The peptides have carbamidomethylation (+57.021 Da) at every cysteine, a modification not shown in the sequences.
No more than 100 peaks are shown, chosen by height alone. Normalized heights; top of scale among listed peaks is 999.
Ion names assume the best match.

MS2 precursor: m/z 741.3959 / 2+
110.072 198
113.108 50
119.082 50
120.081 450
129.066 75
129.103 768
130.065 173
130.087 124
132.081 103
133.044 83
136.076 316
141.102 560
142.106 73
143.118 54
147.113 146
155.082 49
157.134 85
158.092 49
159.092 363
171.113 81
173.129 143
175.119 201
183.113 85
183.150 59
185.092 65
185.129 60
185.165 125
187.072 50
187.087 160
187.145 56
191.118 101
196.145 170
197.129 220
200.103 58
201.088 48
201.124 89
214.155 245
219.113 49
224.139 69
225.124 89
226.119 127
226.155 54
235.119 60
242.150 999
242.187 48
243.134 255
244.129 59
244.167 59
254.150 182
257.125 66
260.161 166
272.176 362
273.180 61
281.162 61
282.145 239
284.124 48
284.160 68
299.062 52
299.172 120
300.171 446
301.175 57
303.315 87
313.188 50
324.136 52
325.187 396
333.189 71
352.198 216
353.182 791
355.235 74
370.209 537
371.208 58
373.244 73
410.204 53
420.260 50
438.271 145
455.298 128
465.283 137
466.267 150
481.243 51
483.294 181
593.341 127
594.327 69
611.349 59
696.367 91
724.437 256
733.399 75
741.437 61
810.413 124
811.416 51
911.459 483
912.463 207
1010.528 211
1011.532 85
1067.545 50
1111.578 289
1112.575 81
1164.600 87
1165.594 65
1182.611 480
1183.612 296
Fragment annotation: y1+ +R = 175.12; y3+ +GT = 333.19; y6+ +SYL = 696.37; y7+ +N = 810.41; y8+ +T = 911.46; y9+ +V = 1010.53; y10+ +T = 1111.58; y11+ +A = 1182.61; b2+ +LW = 300.17; y1-NH3+ = 158.09; y11-H2O+ = 1164.60; a2+ = 272.18; Y immonium = 136.08; W immonium = 159.09; a2+ M+1 = 273.18; b2+ M+1 = 301.18; y7+ M+1 = 811.42; y8+ M+1 = 912.46; y9+ M+1 = 1011.53; y10+ M+1 = 1112.58; y11-H2O+ M+1 = 1165.59; y11+ M+1 = 1183.61
What it could be:
1. LWATVTNSYLGTR, probability 0.99
Modifications: none; Theoretical neutral mass: 1480.7674 Da; Error: +6.6 ppm; Cleavages seen: 8 of 12; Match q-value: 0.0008; Protein match: Protein-glucosylgalactosylhydroxylysine glucosidase (Pgghg, Q8BP56); Residues the ladder does not order: L1-W2, S8-L10, G11-T12

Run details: The analysed material came from Mus musculus. Sample details: strain: C57BL/6J; material: isolated lung alveolar type 2 cells; genotype: Sftpc I73T knock-in with Emc3 deletion in AT2 cells (I73T/CreERT;Emc3 flox/flox). The proteins were cleaved with trypsin. Recorded with HCD fragmentation (instrument: Q Exactive HF).